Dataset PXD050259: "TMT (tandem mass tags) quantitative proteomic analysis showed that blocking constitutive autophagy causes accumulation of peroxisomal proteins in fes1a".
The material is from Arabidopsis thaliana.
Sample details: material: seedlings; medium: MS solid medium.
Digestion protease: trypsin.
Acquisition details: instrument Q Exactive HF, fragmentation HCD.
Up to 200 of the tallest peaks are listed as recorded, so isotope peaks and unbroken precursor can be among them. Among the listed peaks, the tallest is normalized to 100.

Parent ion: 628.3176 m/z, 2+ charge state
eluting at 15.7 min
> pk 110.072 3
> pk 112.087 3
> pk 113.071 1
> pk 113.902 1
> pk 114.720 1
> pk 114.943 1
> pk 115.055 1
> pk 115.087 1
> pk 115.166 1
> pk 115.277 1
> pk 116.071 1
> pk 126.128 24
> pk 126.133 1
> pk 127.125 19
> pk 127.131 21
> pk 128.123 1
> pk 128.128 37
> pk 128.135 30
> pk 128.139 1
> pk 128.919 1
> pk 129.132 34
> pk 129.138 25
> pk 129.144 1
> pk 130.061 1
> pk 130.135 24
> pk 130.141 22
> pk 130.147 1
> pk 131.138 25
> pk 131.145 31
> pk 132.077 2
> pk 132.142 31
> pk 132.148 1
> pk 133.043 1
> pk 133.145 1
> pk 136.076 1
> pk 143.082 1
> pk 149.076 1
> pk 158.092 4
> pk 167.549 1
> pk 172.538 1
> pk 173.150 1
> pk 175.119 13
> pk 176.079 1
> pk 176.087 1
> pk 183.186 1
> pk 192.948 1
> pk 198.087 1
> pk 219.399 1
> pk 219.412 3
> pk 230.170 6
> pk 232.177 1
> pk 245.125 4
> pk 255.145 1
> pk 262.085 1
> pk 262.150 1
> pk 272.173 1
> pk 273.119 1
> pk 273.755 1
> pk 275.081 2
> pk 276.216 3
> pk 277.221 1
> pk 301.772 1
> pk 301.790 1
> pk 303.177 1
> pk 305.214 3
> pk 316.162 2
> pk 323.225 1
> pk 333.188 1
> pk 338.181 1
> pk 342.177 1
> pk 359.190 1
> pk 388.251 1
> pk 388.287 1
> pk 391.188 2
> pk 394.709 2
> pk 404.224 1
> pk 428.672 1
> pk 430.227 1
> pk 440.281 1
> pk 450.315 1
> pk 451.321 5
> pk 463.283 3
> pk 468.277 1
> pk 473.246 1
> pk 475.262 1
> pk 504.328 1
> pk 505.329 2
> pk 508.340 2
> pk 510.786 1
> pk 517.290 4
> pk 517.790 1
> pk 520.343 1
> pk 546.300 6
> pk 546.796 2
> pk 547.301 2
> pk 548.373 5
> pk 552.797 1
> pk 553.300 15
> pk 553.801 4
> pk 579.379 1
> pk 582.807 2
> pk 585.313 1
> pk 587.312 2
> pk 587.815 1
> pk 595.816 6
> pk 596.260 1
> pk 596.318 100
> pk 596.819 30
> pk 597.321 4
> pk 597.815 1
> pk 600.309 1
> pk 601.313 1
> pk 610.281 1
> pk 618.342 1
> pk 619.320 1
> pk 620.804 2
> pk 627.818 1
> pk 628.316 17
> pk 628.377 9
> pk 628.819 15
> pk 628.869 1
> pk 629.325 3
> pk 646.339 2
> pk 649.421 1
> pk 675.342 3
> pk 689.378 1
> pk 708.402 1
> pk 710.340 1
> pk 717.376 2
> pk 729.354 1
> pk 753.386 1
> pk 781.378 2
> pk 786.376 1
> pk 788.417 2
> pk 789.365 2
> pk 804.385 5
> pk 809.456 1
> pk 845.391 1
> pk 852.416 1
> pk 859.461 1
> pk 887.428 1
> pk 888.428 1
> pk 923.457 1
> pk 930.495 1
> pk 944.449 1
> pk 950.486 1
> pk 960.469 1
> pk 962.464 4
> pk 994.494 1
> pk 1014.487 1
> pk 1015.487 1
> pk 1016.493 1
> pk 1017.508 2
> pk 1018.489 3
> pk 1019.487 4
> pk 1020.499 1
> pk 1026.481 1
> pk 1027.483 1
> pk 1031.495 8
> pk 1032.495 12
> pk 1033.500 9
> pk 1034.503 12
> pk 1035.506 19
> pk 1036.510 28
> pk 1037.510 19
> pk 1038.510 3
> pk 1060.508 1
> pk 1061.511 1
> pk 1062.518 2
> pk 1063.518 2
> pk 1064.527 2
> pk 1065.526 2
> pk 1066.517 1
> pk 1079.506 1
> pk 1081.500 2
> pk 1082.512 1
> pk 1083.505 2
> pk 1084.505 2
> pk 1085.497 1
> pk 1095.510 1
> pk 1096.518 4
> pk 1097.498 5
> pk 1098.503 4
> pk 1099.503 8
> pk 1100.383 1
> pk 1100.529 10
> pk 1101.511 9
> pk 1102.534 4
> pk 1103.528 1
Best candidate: [+304.2071]-M[+15.9949]EEAAAASR [confident]
Modified residues: a TMTpro tag on the N-terminus and oxidation on M1
Error: +0.6 ppm
Explained intensity: 64%
Backbone bonds with an ion: 8 of 8
Observed mass: 1254.621 Da
Order not shown by the fragments: none
Explained peaks: 175.12 (y1), 262.15 (y2), 333.19 (y3), 404.22 (y4), 475.26 (y5), 546.30 (y6), 675.34 (y7), 338.18 (y7++), 804.39 (y8), 710.34 (b3), 781.38 (b4), 852.42 (b5), 923.46 (b6), 994.49 (b7), 1081.50 (b8), 158.09 (y1-NH3), 245.13 (y2-NH3), 316.16 (y3-NH3), 786.38 (y8-H2O), 646.34 (b3-CH4SO), 717.38 (b4-CH4SO), 788.42 (b5-CH4SO), 553.30 (a2), 596.32 (prec-CH4SO++), 619.32 (prec-H2O++), 628.32 (prec++), 112.09 (imm. R-NH3), 305.21 (intact tag), 126.13 (reporter), 126.13 (reporter), 127.13 (reporter), 127.13 (reporter), 128.12 (reporter), 128.13 (reporter), 128.14 (reporter), 128.14 (reporter), 129.13 (reporter), 129.14 (reporter), 129.14 (reporter), 130.14 (reporter), 130.14 (reporter), 130.15 (reporter), 131.14 (reporter), 131.15 (reporter), 132.14 (reporter), 132.15 (reporter), 133.15 (reporter), 547.30 (y6 isotope), 596.82 (prec-CH4SO++ isotope), 597.32 (prec-CH4SO++ 2nd isotope), 628.82 (prec++ isotope), 629.33 (prec++ 2nd isotope), 1082.51 (b8 isotope)